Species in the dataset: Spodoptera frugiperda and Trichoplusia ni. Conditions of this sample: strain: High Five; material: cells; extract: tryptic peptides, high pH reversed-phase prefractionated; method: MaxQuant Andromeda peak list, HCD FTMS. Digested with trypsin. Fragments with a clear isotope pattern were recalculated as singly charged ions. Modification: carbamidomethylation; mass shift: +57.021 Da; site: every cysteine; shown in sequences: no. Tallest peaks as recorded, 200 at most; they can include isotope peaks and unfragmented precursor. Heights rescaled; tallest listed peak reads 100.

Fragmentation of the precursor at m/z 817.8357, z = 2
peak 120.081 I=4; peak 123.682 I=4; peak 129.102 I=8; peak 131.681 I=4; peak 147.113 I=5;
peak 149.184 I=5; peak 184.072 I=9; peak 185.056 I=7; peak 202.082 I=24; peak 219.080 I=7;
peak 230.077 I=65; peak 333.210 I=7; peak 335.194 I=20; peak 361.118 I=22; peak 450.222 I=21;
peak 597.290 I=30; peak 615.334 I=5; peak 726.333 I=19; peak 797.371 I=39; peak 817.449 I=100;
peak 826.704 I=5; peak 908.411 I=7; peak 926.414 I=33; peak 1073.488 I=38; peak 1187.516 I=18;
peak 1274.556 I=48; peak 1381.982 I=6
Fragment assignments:
147.11  y1
335.19  y3
450.22  y4
597.29  y5
726.33  y6
797.37  y7
926.41  y8
1073.49  y9
1187.52  y10
1274.56  y11
230.08  b2
361.12  b3
129.10  y1-H2O
908.41  y8-H2O
202.08  a2
219.08  int MS
120.08  immonium F
Best candidate: NDMSNFEAEFDTSK (prob. 99%)
Mods: none; Chemical formula: C68H99N17O28S; Calculated mass: 1633.6566 Da; Cleavages seen: 11 of 13; Protein: Death-inducer obliterator 1 (LOC113501928, A0A7E5WEA6); Residues: 1424-1437; Observed mass: 1633.657 Da; Order not fixed by the main ion series: N1-D2, T12-S13